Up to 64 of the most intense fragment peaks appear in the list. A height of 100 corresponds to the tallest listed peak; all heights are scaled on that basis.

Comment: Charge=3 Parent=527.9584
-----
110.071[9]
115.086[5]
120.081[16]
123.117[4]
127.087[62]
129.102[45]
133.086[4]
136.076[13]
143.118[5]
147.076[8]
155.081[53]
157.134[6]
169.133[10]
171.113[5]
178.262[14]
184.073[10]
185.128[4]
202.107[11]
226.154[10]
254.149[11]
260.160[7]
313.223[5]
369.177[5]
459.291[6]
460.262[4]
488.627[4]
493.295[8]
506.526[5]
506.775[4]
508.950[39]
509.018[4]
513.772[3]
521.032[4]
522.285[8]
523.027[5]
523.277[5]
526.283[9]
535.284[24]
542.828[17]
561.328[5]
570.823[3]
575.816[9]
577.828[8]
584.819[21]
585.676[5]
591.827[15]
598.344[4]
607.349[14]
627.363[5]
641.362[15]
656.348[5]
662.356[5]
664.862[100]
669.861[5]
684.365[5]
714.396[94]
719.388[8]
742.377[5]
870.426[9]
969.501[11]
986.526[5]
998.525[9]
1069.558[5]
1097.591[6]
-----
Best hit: GPVDEVRELQKAIGA [high]
Mods: none
Theoretical neutral mass: 1580.8522 Da
Error: +0.7 ppm
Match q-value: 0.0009
Protein match: Cathepsin D (CTSD, P07339)
Precursor neutral mass: 1580.853 Da
Residues whose order the peaks leave open: R7-Q10, K11-A12, G14-A15
Fragment assignments: y2 = 147.08; y3 = 260.16; y5 = 459.29; y9 2+ = 493.30; y10 2+ = 542.83; y11 2+ = 607.35; y12 2+ = 664.86; y13 2+ = 714.40; y14 3+ = 508.95; b2 = 155.08; b3 = 254.15; b4 = 369.18; y11-H2O 2+ = 598.34; y12-NH3 2+ = 656.35; a2 = 127.09; a3 = 226.15; parent-NH3 3+ = 522.29; internal IG-CO = 143.12; internal AI-CO = 157.13; internal IG = 171.11; internal AI = 185.13; internal KAI = 313.22

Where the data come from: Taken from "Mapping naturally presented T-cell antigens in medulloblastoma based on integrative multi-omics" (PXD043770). Sample: Homo sapiens. Experimental condition: material: brain tumor tissue; clinical group: medulloblastoma; extract: HLA class II immunoprecipitation (Tü39 and L243). No enzymatic digestion preceded the measurement of these peptides. MS2 spectra: HCD, acquired on Orbitrap Fusion Lumos.